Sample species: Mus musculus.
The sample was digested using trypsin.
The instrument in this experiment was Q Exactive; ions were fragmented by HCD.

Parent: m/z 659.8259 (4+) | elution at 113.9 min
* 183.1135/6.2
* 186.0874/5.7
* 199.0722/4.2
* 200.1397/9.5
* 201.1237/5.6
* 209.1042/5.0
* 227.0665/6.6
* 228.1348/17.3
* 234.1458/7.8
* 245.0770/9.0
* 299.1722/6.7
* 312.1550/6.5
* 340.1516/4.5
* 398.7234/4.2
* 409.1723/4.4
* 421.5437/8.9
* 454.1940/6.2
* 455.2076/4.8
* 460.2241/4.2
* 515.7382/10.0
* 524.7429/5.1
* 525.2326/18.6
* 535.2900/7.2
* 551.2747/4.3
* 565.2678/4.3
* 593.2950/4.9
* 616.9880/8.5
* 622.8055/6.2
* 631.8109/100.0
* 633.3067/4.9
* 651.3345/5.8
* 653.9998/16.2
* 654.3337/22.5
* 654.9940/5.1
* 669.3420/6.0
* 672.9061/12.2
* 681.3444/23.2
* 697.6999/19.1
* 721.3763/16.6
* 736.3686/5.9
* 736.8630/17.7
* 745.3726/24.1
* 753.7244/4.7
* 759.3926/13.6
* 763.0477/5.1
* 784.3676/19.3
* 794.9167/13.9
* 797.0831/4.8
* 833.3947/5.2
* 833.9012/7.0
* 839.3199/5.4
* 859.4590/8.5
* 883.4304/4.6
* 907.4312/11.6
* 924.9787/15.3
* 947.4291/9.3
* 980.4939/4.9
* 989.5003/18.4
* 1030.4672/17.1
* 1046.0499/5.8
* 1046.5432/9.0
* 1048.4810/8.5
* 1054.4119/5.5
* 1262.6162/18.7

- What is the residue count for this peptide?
  It has 25 residues.

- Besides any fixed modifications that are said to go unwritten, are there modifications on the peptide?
  Yes. Modification entry: oxidation on M3.

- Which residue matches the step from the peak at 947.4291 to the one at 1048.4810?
  A difference of 101.0519 is observed; it matches threonine (T), residue mass 101.0477.

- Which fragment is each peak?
  internal VT-H2O	183.1135
internal VQ-CO	200.1397
internal VT	201.1237
b2	209.1042
internal VQ	228.1348
y2	234.1458
y13^3	421.5437
b4	455.2076
b9-H2O^2	515.7382
b9^2	524.7429
y5	535.2900
b10-H2O^2	565.2678
y13-H2O^2	622.8055
y13^2	631.8109
b6-H2O	651.3345
b6	669.3420
y14^2	681.3444
b13^2	736.3686
y15-NH3^2	736.8630
y15^2	745.3726
b7	784.3676
y16^2	794.9167
b8-CH4SO	883.4304
b8	947.4291
b9-H2O	1030.4672
b9	1048.4810
y13	1262.6162

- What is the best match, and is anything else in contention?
  #1 AHM(ox)VTLDYTVQVPGTGRDGSPGFSK, 99%